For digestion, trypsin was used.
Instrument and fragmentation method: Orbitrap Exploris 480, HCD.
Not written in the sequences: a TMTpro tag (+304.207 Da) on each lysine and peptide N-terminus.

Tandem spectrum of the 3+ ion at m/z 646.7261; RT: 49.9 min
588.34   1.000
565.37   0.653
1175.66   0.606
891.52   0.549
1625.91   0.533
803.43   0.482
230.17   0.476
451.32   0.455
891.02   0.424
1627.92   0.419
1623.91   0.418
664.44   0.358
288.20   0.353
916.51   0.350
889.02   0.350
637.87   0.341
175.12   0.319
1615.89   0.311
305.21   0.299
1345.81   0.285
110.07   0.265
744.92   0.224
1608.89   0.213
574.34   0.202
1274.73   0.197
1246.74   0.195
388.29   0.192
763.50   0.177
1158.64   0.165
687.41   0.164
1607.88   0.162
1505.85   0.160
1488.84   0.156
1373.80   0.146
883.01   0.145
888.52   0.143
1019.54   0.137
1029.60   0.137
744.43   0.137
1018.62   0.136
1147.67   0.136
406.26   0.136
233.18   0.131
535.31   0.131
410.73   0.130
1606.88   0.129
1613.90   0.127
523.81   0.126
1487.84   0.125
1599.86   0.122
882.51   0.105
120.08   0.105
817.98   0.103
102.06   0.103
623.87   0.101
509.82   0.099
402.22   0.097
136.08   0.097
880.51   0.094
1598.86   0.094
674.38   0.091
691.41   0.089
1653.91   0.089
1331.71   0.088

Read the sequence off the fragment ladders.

The precursor, m/z 646.7261 with charge state 3+, has neutral mass 1937.156 Da.

In the y series, reading runs from the C-terminus and begins at water plus a proton (19.018):
y1 451.32: +432.30 = K(+304.21)
y2 565.37: +114.05 = N
y3 664.44: +99.07 = V
y4 763.50: +99.06 = V
Between the last y ion and the whole peptide (MH+): 1174.66 = residues not identified by this step

b series (read from the N-terminus; start 1.007, a proton):
b1 406.26: +405.25 = T with the terminal +304.21
b2 535.31: +129.05 = E
b3 691.41: +156.10 = R
b(n) 1175.66: +484.25 = residues not identified by this step
b(n) 1274.73: +99.07 = V
b(n) 1373.80: +99.07 = V
b(n) 1487.84: +114.04 = N
Spacing between the final b ion and MH+ minus water: 432.31 = K(+304.21)

These steps get as far as TER[484.25 Da]VVNK, leaving the gaps open.

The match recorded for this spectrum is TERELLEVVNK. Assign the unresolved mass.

The gap of 484.25 is ELLE, calculated 484.253.
Whole peptide: calculated 1937.144 Da, measured 1937.156.

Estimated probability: 99%
Peak labels: 102.06: imm E; 305.21: intact tag; 402.22: b4-NH3++; 406.26: b1; 410.73: b4++; 451.32: y1; 523.81: b6++; 535.31: b2; 565.37: y2; 588.34: b7++; 637.87: b8++; 664.44: y3; 674.38: b3-NH3; 687.41: b9++; 691.41: b3; 744.43: b10++; 744.92: b10++ M+1; 763.50: y4; 803.43: b4-NH3; 916.51: b5-NH3; 1029.60: b6-NH3; 1147.67: a7; 1158.64: b7-NH3; 1175.66: b7; 1246.74: a8; 1274.73: b8; 1345.81: a9; 1373.80: b9; 1487.84: b10; 1488.84: b10 M+1